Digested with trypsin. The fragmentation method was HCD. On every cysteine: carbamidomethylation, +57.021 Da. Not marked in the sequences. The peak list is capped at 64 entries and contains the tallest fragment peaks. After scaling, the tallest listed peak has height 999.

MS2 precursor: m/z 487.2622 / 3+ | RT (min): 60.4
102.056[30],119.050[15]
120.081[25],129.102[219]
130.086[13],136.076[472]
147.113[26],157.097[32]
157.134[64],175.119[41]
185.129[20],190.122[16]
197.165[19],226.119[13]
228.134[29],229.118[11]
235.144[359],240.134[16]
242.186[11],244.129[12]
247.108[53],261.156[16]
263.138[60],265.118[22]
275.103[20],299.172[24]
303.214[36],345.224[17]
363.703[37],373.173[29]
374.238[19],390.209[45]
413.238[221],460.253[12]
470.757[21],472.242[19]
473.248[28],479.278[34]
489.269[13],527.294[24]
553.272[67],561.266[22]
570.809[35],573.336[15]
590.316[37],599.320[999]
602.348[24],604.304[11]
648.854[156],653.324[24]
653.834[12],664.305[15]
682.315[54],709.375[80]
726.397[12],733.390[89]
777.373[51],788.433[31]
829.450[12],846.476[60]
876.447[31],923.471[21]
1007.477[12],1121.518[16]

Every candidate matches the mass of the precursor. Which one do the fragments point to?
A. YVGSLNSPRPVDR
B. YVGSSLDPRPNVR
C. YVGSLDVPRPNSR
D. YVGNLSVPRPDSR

C

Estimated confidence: confident
Peak identities: 599.320 y11 2+, 136.076 immonium Y, 235.144 a2, 413.238 y7 2+, 129.102 internal VG-CO, 648.854 y12 2+, 709.375 y6-NH3, 263.138 b2, 175.119 y1, 363.703 y6 2+, 590.316 y11-H2O 2+, 570.809 y10 2+, 157.097 internal VG, 373.173 internal GSLD, 473.248 y4, 527.294 y9 2+, 470.757 y8 2+, 923.471 y8-NH3, 226.119 internal VGS-H2O, 244.129 internal VGS, 726.397 y6, 229.118 internal LD